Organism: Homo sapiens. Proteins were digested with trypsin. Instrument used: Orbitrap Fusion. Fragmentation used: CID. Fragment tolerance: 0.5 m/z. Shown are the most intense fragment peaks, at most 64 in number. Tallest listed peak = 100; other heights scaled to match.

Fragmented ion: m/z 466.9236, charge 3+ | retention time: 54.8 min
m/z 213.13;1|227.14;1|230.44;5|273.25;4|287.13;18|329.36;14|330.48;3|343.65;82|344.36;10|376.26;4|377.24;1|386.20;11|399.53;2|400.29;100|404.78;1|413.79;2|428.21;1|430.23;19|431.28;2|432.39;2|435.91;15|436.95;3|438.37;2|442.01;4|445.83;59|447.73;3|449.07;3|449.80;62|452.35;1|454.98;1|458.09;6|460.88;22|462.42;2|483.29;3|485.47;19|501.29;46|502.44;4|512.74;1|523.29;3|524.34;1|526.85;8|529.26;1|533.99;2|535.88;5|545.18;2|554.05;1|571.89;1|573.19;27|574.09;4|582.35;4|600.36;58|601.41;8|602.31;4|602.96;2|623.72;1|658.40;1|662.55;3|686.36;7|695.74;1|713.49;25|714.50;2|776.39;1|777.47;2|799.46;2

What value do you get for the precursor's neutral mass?
Neutral mass: 1397.749 Da; formula: (m/z − 1.00728) × 3.

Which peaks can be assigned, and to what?
329.36 -> y3; 430.23 -> y4; 501.29 -> y5; 600.36 -> y6; 713.49 -> y7; 573.19 -> b3; 686.36 -> b4; 343.65 -> b4++; 400.29 -> b5++; 449.80 -> b6++; 485.47 -> b7++; 535.88 -> b8++; 526.85 -> b8-H2O++; 545.18 -> a3; 287.13 -> b1 or b3++; 460.88 -> parent-H2O+++; 431.28 -> y4 isotope; 502.44 -> y5 isotope; 574.09 -> b3 isotope; 601.41 -> y6 isotope; 714.50 -> y7 isotope

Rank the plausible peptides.
1. [TMT6plex]-GC[Methylthio]HLLVATPGR	99%

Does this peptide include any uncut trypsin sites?
The peptide contains none.

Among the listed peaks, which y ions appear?
y3, y4, y5, y6 and y7.

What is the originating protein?
ATP-dependent RNA helicase DDX3X (DDX3X, O00571), residues 316 to 326 (other genes whose proteins hold it: 1).